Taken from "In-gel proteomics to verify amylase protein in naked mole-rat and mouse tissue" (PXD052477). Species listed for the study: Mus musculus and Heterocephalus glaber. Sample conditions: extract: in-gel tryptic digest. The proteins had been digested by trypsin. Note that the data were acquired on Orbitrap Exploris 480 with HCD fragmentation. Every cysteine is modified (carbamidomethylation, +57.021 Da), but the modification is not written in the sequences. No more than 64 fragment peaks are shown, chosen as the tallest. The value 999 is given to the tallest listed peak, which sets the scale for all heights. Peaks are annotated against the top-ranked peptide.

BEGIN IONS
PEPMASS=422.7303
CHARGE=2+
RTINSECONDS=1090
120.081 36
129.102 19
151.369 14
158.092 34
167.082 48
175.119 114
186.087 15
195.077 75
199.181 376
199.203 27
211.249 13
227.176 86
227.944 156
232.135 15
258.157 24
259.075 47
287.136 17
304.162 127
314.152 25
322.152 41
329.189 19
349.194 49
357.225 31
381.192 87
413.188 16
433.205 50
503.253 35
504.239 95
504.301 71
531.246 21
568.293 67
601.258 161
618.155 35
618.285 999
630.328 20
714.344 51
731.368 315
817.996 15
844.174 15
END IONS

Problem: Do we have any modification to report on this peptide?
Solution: None.

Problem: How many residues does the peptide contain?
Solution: Length: 7 residues.

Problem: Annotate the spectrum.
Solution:
175.119: y(1) +R
304.162: y(2) +E
433.205: y(3) +E
504.239: y(4) +A
618.285: y(5) +N
731.368: y(6) +L
227.176: b(2) +LL
158.092: y(1)-NH3
287.136: y(2)-NH3
601.258: y(5)-NH3
714.344: y(6)-NH3
199.181: a(2)
186.087: internal NA

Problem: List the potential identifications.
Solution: LLNAEER
Posterior probability: 0.99

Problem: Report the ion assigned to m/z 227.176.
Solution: m/z 227.176 corresponds to b(2), i.e. the first 2 residues (LL), charge 1+.

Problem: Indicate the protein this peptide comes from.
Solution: Septin-4 isoform X1 (Sept4, A0AAX6S304, Heterocephalus glaber), residues 690 to 696; the same sequence is also encoded elsewhere (other genes: 4).

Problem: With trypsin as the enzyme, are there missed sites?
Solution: No missed cleavages.